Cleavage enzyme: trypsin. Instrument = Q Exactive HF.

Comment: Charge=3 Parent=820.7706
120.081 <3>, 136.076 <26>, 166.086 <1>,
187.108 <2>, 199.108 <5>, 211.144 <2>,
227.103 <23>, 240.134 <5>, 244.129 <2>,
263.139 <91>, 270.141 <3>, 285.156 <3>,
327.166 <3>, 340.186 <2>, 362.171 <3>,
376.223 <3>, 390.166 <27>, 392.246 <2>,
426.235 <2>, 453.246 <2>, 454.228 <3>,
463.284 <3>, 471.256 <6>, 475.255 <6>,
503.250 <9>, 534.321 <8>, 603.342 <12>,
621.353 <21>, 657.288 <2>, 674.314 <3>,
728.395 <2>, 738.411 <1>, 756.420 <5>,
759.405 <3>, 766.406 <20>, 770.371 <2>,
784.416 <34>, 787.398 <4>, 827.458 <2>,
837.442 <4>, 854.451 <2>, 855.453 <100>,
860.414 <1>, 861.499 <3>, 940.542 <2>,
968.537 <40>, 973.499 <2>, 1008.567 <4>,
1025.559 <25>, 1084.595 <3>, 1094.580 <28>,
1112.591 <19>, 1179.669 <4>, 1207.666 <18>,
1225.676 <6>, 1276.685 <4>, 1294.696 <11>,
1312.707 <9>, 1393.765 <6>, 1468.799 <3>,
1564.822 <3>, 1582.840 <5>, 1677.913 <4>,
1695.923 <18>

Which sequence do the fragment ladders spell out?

Precursor at m/z 820.7706 and 3+, hence neutral mass 2459.290 Da.

In the y series, reading runs from the C-terminus and begins at water plus a proton (19.018):
y1 166.086: +147.068 = F
y2 263.139: +97.053 = P
y3 376.223: +113.084 = L/I
Step from the final y ion to the whole peptide (MH+): 2084.07 = residues left unassigned

From the N-terminus, the b series, with one proton (1.007) as its origin:
b1 392.246: +391.239 = S with the terminal +304.21
b2 463.284: +71.038 = A
b3 534.321: +71.037 = A
b4 621.353: +87.032 = S
b5 784.416: +163.063 = Y
b6 855.453: +71.037 = A
b7 968.537: +113.084 = L/I
b8 1025.559: +57.022 = G
b9 1112.591: +87.032 = S
b10 1225.676: +113.085 = L/I
b11 1312.707: +87.031 = S
b(n) 1468.799: +156.092 = maybe R, or G + V; order not shown
b(n) 1582.840: +114.041 = N
b(n) 1695.923: +113.083 = L/I

From b 1695.923, y 376.223 and the neutral mass: 389.16 = residues left unassigned

The steps fix [+304.2071]-SAASYALGSLS<156.092>NL<389.16>LPF, where a mass stands for residues that they leave open. L is written for L/I.

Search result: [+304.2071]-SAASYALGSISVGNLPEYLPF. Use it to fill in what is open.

VG weighs 156.090, for the gap of 156.092.
PEY weighs 389.159, for the gap of 389.16.
Calculated mass 2459.291 Da; observed 2459.290 Da.

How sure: confident
Assignments:
ion	m/z
imm(F)	120.081
imm(Y)	136.076
y1	166.086
int SV	187.108
int PE-CO	199.108
int LP	211.144
int PE	227.103
int SVG	244.129
y2	263.139
int GNL	285.156
int LPE	340.186
y3	376.223
int PEY	390.166
b1	392.246
int NLPE	454.228
b2	463.284
int LPEY	503.250
b3	534.321
b4-H2O	603.342
b4	621.353
a5	756.420
b5-H2O	766.406
b5	784.416
a6	827.458
b6-H2O	837.442
b6	855.453
a7	940.542
b7	968.537
b8	1025.559
a9	1084.595
b9-H2O	1094.580
b9	1112.591
b10-H2O	1207.666
b10	1225.676
b11-H2O	1294.696
b11	1312.707
b12-H2O	1393.765
b13	1468.799
b14-H2O	1564.822
b14	1582.840
b15-H2O	1677.913
b15	1695.923